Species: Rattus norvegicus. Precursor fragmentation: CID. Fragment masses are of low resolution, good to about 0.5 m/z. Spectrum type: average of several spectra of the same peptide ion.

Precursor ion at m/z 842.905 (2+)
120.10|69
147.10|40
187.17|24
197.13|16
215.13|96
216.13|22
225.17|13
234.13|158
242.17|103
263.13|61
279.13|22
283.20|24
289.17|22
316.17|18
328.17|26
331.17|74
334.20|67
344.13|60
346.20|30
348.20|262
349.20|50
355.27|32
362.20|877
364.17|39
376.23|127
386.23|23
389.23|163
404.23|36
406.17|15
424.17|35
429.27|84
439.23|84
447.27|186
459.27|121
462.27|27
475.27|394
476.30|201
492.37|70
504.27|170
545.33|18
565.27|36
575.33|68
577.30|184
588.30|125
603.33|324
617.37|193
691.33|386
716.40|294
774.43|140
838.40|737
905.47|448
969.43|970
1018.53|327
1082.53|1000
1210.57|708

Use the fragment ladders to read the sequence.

The neutral mass of the precursor (m/z 842.905, 2+) is 1683.795 Da.

y ions: C-terminus first, starting mass water plus a proton (19.018):
y1 147.10: +128.08 = K/Q
y2 234.13: +87.03 = S
y3 348.20: +114.07 = N
y4 476.30: +128.10 = K/Q
y5 577.30: +101.00 = T
y6 691.33: +114.03 = N
y7 838.40: +147.07 = tentatively F, or M(+15.99)
y8 969.43: +131.03 = M
y9 1082.53: +113.10 = L/I
y10 1210.57: +128.04 = K/Q
Delta (MH+ - last y): 474.23 = a stretch of undetermined residues

b series, read from the N-terminus, starting from a proton (1.007):
b2 215.13: +214.12 = a gap that may be D + V, or L/I + T (this step gives no order)
b3 362.20: +147.07 = F
b4 475.27: +113.07 = L/I
b5 603.33: +128.06 = K/Q
b6 716.40: +113.07 = L/I

So far the sequence reads [214.12]FL(K/Q)LM[147.07]NT(K/Q)NS(K/Q), with masses in place of the unread parts. I and L are not distinguished.

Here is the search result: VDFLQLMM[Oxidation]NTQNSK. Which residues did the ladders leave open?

Gap 214.12 -> VD (214.095)
Gap 147.07 -> M[Oxidation] (147.035)
Its calculated mass is 1683.796 Da, and the precursor gives 1683.795.

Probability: 0.98
Explained peaks:
  147.10 y1
  234.13 y2
  348.20 y3
  476.30 y4
  577.30 y5
  691.33 y6
  838.40 y7
  969.43 y8
  1082.53 y9
  1210.57 y10
  215.13 b2
  362.20 b3
  475.27 b4
  603.33 b5
  716.40 b6
  331.17 y3-NH3
  459.27 y4-NH3
  197.13 b2-H2O
  344.13 b3-H2O
  187.17 a2
  334.20 a3
  447.27 a4
  575.33 a5
  120.10 imm. F